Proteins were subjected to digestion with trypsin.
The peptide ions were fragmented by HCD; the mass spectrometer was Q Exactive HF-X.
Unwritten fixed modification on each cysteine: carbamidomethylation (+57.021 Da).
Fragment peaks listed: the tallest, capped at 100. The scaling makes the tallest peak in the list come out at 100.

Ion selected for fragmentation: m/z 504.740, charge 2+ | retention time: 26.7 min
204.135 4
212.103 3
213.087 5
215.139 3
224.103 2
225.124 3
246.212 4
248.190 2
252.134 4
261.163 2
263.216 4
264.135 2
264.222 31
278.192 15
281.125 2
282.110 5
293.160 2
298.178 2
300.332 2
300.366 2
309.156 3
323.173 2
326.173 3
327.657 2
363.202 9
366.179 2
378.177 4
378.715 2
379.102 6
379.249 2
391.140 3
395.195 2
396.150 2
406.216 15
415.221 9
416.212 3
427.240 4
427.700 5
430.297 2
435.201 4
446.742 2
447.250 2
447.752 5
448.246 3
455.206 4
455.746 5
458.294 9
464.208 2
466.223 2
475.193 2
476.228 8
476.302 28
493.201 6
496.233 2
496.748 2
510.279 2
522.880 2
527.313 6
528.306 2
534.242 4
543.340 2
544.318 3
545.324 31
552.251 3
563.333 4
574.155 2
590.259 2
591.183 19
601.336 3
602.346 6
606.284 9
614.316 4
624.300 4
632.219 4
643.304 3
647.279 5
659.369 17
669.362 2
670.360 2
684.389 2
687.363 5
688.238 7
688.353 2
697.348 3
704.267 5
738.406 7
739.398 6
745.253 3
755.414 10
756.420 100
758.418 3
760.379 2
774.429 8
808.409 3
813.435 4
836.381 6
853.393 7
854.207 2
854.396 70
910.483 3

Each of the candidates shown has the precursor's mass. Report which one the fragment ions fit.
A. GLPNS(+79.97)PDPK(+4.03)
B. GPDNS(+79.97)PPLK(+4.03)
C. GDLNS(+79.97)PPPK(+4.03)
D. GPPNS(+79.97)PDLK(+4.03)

D fits best. Matches (b and y ions) = 2 for A, 5 for B, 2 for C and 10 for D.

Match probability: 0.99
Peaks accounted for: int. PN (212.10); int. PD (213.09); y_2-H2O+ (246.21); b_3+ (252.13); y_2+ (264.22); int. PPN (309.16); int. PDL (326.17); b_4+ (366.18); y_7-H3PO4++ (378.72); int. PNS(+79.97) (379.10); y_3+ (379.25); y_8-H3PO4++ (427.24); y_7++ (427.70); b_5-H3PO4+ (435.20); prec-H3PO4++ (455.75); y_4-H2O+ (458.29); y_8++ (476.23); y_4+ (476.30); y_5-H3PO4+ (545.32); int. PNS(+79.97)PD (591.18); y_5+ (643.30); b_7-H3PO4+ (647.28); y_6-H3PO4+ (659.37); int. PPNS(+79.97)PD (688.24); int. PNS(+79.97)PDL (704.27); b_7+ (745.25); y_7-H3PO4+ (756.42); y_7-H2O+ (836.38); y_7+ (854.40)